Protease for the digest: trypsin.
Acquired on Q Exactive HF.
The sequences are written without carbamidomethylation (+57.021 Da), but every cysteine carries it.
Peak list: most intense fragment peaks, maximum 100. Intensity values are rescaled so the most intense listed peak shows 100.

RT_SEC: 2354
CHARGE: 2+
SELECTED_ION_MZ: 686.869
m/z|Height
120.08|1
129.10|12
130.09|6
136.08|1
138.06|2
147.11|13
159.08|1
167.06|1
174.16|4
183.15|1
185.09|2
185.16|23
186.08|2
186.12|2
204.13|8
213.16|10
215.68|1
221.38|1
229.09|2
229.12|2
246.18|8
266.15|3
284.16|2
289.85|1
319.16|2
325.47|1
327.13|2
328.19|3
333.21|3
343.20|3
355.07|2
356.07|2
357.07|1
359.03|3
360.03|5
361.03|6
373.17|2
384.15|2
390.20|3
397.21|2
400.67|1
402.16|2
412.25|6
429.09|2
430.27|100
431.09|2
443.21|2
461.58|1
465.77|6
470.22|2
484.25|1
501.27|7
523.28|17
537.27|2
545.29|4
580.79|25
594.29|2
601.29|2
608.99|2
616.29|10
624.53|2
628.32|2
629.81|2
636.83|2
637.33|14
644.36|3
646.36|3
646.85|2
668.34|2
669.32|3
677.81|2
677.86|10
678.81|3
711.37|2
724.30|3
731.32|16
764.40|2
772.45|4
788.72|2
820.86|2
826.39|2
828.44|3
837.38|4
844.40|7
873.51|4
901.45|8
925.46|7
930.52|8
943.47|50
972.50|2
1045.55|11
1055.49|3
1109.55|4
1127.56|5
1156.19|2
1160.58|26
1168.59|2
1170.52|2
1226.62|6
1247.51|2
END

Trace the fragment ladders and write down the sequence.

Precursor m/z 686.869 at 2+ works out to 1371.723 Da neutral mass.

y ladder (C-terminus first), start = water + proton (19.018):
y1 147.11: +128.09 = K
y2 246.18: +99.07 = V
y3 333.21: +87.03 = S
y4 430.27: +97.06 = P
y5 545.29: +115.02 = D
y6 644.36: +99.07 = V
y7 772.45: +128.09 = K
y8 873.51: +101.06 = T
y9 930.52: +57.01 = G
y10 1045.55: +115.03 = a gap consistent with D
y11 1160.58: +115.03 = D
Final y -> MH+: 212.15 = a mass that would fit L/I + V

b ions in order from the N-terminus, measured from a proton (1.007):
b2 213.16: +212.15 = a mass that would fit L/I + V
b3 328.19: +115.03 = D
b4 443.21: +115.02 = a gap consistent with D
b6 601.29: +158.08 = a mass that would fit A + S, or G + T
b8 828.44: +227.15 = a mass that would fit A + R, or K + V
b9 943.47: +115.03 = D
b11 1127.56: +184.09 = a mass that would fit P + S
b12 1226.62: +99.06 = V
Mass difference, last b ion to MH+ minus H2O: 128.10 = K

Together the steps give [gap 212.15]D[gap 115.02]GTKVDPSVK, with each open stretch written as its mass.

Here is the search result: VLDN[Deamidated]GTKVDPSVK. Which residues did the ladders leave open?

The gap of 212.15 is VL, calculated 212.152.
The gap of 115.02 is N[Deamidated], calculated 115.027.
Its calculated mass is 1371.725 Da, and the precursor gives 1371.723.

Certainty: high
What each peak is:
ion	m/z
y4	430.27
b9	943.47
y11	1160.58
y11(2+)	580.79
a2	185.16
y10(2+)	523.28
y12(2+)	637.33
y1	147.11
y1-H2O	129.10
y10	1045.55
b2	213.16
precursor-H2O(2+)	677.86
y2	246.18
y9	930.52
b9-H2O	925.46
b12	1226.62
y4-H2O	412.25
y1-NH3	130.09
y9(2+)	465.77
b11	1127.56
b11-H2O	1109.55
y5	545.29
y8	873.51
y7	772.45
internal PSV-H2O	266.15
internal KVD	343.20
y6	644.36
b3	328.19
y3	333.21
b8	828.44
b7-H2O	711.37
b4	443.21
b6	601.29
internal LD	229.12
internal PS	185.09
internal PSV	284.16
internal GT	159.08